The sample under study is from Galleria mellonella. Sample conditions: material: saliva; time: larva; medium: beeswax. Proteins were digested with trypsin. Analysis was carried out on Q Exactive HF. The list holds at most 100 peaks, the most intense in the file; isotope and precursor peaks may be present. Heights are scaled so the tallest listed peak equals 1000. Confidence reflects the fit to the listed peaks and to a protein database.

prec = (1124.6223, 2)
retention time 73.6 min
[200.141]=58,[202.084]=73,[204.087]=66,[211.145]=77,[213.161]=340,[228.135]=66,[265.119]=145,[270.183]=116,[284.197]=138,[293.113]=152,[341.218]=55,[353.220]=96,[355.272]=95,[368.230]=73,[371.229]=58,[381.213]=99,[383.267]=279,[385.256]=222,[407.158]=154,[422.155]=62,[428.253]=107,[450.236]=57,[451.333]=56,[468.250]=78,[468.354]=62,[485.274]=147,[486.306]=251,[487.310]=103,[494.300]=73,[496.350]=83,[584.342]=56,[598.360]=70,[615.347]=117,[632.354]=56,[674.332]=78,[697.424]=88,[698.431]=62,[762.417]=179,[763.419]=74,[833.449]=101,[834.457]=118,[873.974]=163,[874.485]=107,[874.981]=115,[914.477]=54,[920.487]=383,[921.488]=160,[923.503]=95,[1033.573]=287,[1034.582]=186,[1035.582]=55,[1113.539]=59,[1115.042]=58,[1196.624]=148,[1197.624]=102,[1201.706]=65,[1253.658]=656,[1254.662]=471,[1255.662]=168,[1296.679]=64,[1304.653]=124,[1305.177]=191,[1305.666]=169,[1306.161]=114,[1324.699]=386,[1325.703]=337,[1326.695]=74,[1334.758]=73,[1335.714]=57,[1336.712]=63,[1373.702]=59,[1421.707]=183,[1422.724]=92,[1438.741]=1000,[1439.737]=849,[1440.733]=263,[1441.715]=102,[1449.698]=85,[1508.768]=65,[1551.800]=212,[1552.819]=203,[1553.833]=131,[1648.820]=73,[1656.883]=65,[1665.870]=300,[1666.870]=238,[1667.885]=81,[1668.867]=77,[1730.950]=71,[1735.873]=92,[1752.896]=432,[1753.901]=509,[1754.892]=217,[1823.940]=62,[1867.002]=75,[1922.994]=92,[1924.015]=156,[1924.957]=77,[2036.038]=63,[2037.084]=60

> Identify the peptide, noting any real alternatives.
IVLGLSNINAGYLSAFETPLR
Match probability: 99%

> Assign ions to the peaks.
385.26 y3, 486.31 y4, 615.35 y5, 762.42 y6, 833.45 y7, 920.49 y8, 1033.57 y9, 1196.62 y10, 1253.66 y11, 1324.70 y12, 1438.74 y13, 1665.87 y15, 1752.90 y16, 1922.99 y18, 213.16 b2, 383.27 b4, 496.35 b5, 697.42 b7, 368.23 y3-NH3, 1421.71 y13-NH3, 1648.82 y15-NH3, 1735.87 y16-NH3, 355.27 a4, 468.35 a5, 200.14 int NI-CO, 202.08 int SN, 211.15 int PL, 228.14 int NI, 270.18 int VLG, 284.20 int LGL, 371.23 int LGLS, 428.25 int LSNI, 487.31 y4 iso1, 698.43 b7 iso1, 763.42 y6 iso1, 921.49 y8 iso1, 1034.58 y9 iso1, 1035.58 y9 iso2, 1197.62 y10 iso1, 1254.66 y11 iso1, 1255.66 y11 iso2, 1325.70 y12 iso1, 1439.74 y13 iso1, 1440.73 y13 iso2, 1666.87 y15 iso1, 1667.89 y15 iso2, 1753.90 y16 iso1, 1754.89 y16 iso2

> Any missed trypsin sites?
No, none.

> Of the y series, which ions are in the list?
y3, y4, y5, y6, y7, y8, y9, y10, y11, y12, y13, y15, y16 and y18.

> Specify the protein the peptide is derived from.
Apolipophorin (Q68YP1), residues 1341 to 1361; number of other genes with the same peptide: 1.

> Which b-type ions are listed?
b2, b4, b5 and b7.